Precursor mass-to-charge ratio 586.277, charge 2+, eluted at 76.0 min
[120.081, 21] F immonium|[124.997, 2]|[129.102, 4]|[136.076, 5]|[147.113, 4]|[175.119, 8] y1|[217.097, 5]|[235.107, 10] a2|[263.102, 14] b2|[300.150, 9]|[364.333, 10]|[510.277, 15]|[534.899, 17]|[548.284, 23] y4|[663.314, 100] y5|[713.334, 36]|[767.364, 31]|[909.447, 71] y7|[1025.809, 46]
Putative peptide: FDFVDEMLR [0.99]
Mods: none
Monoisotopic mass: 1170.5379 Da
Matched intensity: 57%
Cleavages seen: 4 of 8
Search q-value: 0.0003
Taxon: Chlamydomonas reinhardtii
Precursor neutral mass: 1170.539 Da
Order not fixed by the main ion series: F1-D2, F3-V4, E6-L8

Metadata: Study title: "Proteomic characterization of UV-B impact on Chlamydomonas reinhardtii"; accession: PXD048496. Species of origin: Chlamydomonas reinhardtii. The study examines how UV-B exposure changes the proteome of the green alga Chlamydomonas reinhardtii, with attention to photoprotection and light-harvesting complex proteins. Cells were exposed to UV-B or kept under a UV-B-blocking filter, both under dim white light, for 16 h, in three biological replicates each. Experimental condition: material: cells, membrane-enriched pellet; treatment: UV-B; time: 16 h; medium: High Salt Medium. Digestion: trypsin. Mass spectrometer: Q Exactive HF.